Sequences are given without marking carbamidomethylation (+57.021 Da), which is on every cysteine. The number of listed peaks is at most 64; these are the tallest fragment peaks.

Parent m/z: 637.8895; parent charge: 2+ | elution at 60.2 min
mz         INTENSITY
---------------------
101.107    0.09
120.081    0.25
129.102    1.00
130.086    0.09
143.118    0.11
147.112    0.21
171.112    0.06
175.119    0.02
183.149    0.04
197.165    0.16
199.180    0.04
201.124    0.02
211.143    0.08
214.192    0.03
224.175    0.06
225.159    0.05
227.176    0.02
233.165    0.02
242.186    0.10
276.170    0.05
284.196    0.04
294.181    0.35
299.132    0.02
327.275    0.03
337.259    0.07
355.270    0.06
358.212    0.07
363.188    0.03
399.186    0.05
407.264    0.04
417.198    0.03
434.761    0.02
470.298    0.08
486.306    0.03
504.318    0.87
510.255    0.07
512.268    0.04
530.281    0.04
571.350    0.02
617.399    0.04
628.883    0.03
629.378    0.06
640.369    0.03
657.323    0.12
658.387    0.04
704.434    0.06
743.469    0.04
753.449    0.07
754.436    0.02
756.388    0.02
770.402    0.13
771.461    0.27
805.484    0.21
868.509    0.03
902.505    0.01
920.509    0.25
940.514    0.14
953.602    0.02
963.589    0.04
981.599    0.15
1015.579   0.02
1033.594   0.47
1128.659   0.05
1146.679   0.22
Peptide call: KLLDTSIPLFK
Probability correct: 99%
Other contenders: n/a
Mods: none
Calculated monoisotopic mass: 1273.7646 Da
Error: -0.1 ppm
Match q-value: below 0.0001
Source protein: Deoxyhypusine hydroxylase (LIA1, A0A8S9A426)
Position in protein: 179-189
Organism: Sordaria macrospora
Order not fixed by the main ion series: none
Marked peaks:
| m/z | ion |
|---|---|
| 101.107 | a1 |
| 120.081 | imm(F) |
| 129.102 | y1-H2O |
| 130.086 | y1-NH3 |
| 147.112 | y1 |
| 183.149 | int IP-CO |
| 199.180 | int LL-CO |
| 201.124 | int SI |
| 211.143 | int IP |
| 214.192 | a2 |
| 224.175 | b2-H2O |
| 225.159 | b2-NH3 |
| 227.176 | int LL |
| 242.186 | b2 |
| 276.170 | y2-H2O |
| 294.181 | y2 |
| 327.275 | a3 |
| 337.259 | b3-H2O |
| 355.270 | b3 |
| 358.212 | int PLF |
| 407.264 | y3 |
| 417.198 | int LDTS |
| 434.761 | b8(2+) |
| 470.298 | b4 |
| 486.306 | y4-H2O |
| 504.318 | y4 |
| 571.350 | b5 |
| 617.399 | y5 |
| 628.883 | p-H2O(2+) |
| 629.378 | p-NH3(2+) |
| 640.369 | b6-H2O |
| 704.434 | y6 |
| 743.469 | a7 |
| 753.449 | b7-H2O |
| 754.436 | b7-NH3 |
| 771.461 | b7 |
| 805.484 | y7 |
| 868.509 | b8 |
| 902.505 | y8-H2O |
| 920.509 | y8 |
| 953.602 | a9 |
| 963.589 | b9-H2O |
| 981.599 | b9 |
| 1015.579 | y9-H2O |
| 1033.594 | y9 |
| 1128.659 | b10 |
| 1146.679 | y10 |

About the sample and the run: The origin of the sample is Sordaria macrospora. Proteins were digested with trypsin.